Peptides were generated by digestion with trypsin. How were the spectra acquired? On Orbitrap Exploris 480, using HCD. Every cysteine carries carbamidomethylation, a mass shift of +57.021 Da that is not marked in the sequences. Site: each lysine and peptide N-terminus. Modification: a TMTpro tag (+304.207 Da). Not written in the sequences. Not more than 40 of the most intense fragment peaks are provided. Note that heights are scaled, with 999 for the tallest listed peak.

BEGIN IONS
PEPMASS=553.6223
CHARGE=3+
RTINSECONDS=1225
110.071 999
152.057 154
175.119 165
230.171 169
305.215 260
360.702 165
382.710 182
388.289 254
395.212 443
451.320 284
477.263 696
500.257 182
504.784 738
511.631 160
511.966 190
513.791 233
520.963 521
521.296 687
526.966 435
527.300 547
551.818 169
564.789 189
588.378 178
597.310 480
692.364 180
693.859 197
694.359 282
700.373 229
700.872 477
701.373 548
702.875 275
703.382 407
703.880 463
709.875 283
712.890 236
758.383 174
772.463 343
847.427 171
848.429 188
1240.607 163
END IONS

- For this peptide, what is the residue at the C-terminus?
  Lysine, written K.

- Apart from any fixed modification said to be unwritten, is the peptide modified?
  Yes, the peptide has phosphorylation on S5.

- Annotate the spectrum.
  451.320 (y1); 588.378 (y2); 772.463 (y4); 477.263 (b2); 360.702 (b4^2); 395.212 (b5-98^2); 520.963 (prec-98^3); 110.071 (immonium H); 305.215 (tag ion); 521.296 (prec-98^3 isotope)

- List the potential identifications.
  GDSRS(ph)PSHK [firm, 98%]